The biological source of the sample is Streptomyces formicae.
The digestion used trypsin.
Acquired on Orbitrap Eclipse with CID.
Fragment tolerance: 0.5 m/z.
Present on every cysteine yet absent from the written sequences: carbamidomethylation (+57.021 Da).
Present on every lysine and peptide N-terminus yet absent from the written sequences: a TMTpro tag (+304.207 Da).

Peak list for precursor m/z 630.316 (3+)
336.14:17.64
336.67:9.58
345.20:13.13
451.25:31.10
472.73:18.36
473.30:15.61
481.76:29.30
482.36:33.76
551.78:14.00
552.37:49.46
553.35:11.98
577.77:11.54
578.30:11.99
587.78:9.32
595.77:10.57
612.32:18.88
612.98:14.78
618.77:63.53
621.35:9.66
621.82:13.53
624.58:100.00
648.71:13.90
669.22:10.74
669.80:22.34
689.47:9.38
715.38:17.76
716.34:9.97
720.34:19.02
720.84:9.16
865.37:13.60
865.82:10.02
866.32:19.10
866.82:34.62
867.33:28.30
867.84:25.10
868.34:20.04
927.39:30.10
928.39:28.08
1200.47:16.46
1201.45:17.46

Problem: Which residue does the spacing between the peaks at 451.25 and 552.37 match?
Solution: Gap of 101.12 observed, consistent with residue mass 101.05 for threonine (T).

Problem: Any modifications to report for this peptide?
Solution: No, nothing to report.

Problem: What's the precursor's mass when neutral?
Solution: 1887.926 Da, i.e. (m/z − 1.00728) × 3.

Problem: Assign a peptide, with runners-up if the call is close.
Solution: CSYPDSADHTK
Probability: 99%

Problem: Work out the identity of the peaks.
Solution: 451.25 = y1 | 552.37 = y2 | 689.47 = y3 | 345.20 = y3++ | 481.76 = y6++ | 587.78 = y8++ | 715.38 = b3 | 927.39 = b5 | 1200.47 = b8 | 472.73 = y6-H2O++ | 669.22 = b9++ or y9++ | 624.58 = precursor-H2O+++ | 553.35 = y2 M+1 | 716.34 = b3 M+1

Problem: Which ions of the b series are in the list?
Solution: b3, b5 and b8.

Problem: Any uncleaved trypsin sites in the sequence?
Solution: No.

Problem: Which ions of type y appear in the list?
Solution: y1, y2, y3, y6 and y8.